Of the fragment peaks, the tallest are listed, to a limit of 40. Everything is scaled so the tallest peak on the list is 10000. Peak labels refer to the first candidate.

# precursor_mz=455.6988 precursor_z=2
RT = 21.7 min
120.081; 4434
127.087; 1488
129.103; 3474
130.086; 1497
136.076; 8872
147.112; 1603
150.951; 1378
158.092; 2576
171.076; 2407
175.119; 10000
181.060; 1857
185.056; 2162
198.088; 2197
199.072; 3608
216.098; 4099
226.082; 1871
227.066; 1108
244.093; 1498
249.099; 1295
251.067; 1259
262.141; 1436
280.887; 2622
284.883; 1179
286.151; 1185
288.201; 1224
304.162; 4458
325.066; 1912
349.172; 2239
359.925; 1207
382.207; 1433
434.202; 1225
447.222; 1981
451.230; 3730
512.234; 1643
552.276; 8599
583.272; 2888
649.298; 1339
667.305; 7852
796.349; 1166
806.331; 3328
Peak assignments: {"120.081": "immonium F", "158.092": "y1-NH3", "175.119": "y1", "216.098": "a2", "226.082": "b2-H2O", "227.066": "b2-NH3", "244.093": "b2", "286.151": "y2-H2O", "304.162": "y2", "434.202": "y3-NH3", "451.230": "y3", "552.276": "y4", "649.298": "y5-H2O", "667.305": "y5", "796.349": "y6"}
Sequences that fit: {"NEDTFER": "99%"}
Formula: C37H55N11O16 | Precursor error: +0.2 ppm | Intensity explained: 50% | Cleavages seen: 6 of 6 | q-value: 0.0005 | Protein: PCI domain-containing protein (PTSG_10905, F2URC3) | Protein positions: 281-287 | Protein's organism: Salpingoeca rosetta | Observed mass: 909.383 Da

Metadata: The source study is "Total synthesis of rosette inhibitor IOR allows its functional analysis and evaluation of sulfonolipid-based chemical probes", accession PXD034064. Digestion of the proteins employed trypsin.